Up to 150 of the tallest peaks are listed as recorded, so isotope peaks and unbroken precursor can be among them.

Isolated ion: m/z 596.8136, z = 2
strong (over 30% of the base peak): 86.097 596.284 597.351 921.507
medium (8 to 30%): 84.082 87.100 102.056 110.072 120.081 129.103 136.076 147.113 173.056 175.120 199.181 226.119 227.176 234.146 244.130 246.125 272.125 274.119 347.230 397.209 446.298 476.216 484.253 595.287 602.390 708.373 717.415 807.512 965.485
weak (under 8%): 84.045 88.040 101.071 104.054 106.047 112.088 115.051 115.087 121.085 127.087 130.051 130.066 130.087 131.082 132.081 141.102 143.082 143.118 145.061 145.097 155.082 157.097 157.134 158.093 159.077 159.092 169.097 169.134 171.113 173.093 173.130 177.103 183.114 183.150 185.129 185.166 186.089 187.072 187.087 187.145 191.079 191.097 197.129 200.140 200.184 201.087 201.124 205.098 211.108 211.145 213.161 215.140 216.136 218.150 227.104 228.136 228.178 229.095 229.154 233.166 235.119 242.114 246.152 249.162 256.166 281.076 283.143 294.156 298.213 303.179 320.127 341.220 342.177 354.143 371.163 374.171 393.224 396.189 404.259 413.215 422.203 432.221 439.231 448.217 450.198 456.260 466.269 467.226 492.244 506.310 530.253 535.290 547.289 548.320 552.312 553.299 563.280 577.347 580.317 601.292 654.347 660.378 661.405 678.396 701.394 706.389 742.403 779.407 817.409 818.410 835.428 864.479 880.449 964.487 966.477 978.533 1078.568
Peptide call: DGVGFDGVVLSK [99%]
Molecular formula: C53H85N13O18 | Mass error: -0.8 ppm | Bond coverage: 9 of 11 | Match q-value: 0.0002 | Source protein: Signal recognition particle protein (ffh, A0ABY3YXF2) | Protein's organism: Streptomyces rimosus | Precursor neutral mass: 1191.613 Da | Stretches of unproven order: D1-G2, G7-V8
Peaks accounted for: 147.113 (y1) | 234.146 (y2) | 347.230 (y3) | 446.298 (y4) | 602.390 (y6) | 717.415 (y7) | 864.479 (y8) | 921.507 (y9) | 173.056 (b2) | 272.125 (b3) | 476.216 (b5) | 129.103 (y1-H2O) | 130.087 (y1-NH3) | 216.136 (y2-H2O) | 88.040 (a1) | 145.061 (a2) | 244.130 (a3) | 448.217 (a5) | 256.166 (internal GVV) | 320.127 (internal GFD) | 84.082 (K-NH3 immonium) | 86.097 (L/I immonium) | 120.081 (F immonium) | 87.100 (L/I immonium isotope) | 121.085 (F immonium isotope)

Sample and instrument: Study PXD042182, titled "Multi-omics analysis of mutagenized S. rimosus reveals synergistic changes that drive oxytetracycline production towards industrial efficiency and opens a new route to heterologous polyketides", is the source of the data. This one is from Streptomyces rimosus subsp. rimosus. Proteins were digested with trypsin. Acquisition instrument: Q Exactive HF. Fragments with a clear isotope pattern were recalculated as singly charged ions.